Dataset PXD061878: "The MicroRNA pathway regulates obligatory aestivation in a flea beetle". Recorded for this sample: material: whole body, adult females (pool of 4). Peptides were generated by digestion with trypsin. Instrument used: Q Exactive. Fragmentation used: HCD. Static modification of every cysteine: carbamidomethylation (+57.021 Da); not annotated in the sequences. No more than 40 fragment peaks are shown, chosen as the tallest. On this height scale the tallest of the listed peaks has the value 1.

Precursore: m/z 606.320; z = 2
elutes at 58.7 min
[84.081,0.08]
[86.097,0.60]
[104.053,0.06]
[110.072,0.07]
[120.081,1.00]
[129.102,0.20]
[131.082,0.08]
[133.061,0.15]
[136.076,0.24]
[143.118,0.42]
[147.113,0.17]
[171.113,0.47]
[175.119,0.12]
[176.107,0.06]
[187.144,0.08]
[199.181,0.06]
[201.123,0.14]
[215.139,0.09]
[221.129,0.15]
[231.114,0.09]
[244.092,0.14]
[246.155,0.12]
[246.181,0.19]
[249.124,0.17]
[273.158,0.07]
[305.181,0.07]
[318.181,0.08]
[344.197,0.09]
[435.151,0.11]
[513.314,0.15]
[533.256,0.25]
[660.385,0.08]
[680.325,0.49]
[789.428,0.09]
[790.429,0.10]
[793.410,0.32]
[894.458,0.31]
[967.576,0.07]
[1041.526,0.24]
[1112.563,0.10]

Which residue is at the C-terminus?
K (lysine).

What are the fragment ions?
y1 = 147.113 | y2 = 246.181 | y5 = 533.256 | y6 = 680.325 | y7 = 793.410 | y8 = 894.458 | y9 = 1041.526 | y10 = 1112.563 | b2 = 171.113 | b3 = 318.181 | y1-H2O = 129.102 | a2 = 143.118 | int TL-CO = 187.144 | int TL = 215.139 | int FT-CO = 221.129 | int FT-H2O = 231.114 | int FT = 249.124 | int FGDD = 435.151 | K-NH3 immonium = 84.081 | L/I immonium = 86.097 | F immonium = 120.081

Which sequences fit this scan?
VAFTLFGDDVK
Estimated probability: 99%

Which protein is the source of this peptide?
Uncharacterized protein (PSYICH_LOCUS12192, A0A9P0D3C7), residues 172 to 182.